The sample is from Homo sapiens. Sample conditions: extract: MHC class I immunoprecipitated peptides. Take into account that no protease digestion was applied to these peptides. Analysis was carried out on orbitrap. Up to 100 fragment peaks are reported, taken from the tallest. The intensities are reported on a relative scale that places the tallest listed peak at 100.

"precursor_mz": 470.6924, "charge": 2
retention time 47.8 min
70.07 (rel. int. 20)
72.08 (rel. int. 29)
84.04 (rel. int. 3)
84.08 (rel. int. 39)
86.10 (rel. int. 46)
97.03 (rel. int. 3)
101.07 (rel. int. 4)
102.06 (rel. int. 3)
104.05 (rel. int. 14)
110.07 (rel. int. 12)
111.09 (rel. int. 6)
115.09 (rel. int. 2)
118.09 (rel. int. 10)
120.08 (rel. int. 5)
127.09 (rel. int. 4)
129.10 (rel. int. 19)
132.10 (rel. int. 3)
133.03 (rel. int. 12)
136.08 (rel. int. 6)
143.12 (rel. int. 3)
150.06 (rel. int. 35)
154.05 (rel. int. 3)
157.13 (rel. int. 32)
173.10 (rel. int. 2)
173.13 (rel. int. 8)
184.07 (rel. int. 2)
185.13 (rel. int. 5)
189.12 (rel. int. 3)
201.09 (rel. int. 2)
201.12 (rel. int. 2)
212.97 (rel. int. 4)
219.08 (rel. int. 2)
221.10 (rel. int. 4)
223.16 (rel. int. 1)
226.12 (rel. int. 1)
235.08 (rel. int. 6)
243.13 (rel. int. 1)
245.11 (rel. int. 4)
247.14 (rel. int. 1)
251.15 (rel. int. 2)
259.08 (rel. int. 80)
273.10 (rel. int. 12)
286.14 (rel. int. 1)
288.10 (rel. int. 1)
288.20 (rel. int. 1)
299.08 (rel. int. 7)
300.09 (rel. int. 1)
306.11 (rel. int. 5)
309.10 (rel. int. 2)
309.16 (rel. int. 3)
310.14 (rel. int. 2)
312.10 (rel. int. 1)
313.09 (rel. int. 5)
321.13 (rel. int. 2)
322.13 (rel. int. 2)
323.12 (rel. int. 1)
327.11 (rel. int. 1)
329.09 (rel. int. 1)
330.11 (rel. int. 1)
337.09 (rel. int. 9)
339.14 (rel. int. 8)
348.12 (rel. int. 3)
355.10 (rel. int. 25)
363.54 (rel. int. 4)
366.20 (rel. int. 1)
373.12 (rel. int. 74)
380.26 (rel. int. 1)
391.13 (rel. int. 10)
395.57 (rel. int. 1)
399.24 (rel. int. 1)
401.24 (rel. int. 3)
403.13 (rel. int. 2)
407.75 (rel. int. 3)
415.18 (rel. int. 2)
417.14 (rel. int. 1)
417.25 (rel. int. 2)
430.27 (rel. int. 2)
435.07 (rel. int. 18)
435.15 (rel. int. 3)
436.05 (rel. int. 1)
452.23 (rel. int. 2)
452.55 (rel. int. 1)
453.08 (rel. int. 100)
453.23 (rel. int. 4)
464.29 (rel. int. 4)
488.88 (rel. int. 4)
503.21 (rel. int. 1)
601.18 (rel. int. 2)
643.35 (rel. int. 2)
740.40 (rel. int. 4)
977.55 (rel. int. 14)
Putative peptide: SM[Oxidation]AEVDAAM - probable, 90%
Mods: oxidation on M2
Molecular formula: C36H61N9O16S2
Calculated mass: 939.3678 Da
Bonds covered: 5 of 8
Species: Homo sapiens
Order taken from the database: S1-M2, V5-A7
Assigned peaks: 150.06 is y1, 221.10 is y2, 235.08 is b2, 306.11 is b3, 435.15 is b4, 288.10 is b3-H2O, 417.14 is b4-H2O, 72.08 is imm V, 84.04 is imm E-H2O, 102.06 is imm E, 104.05 is imm M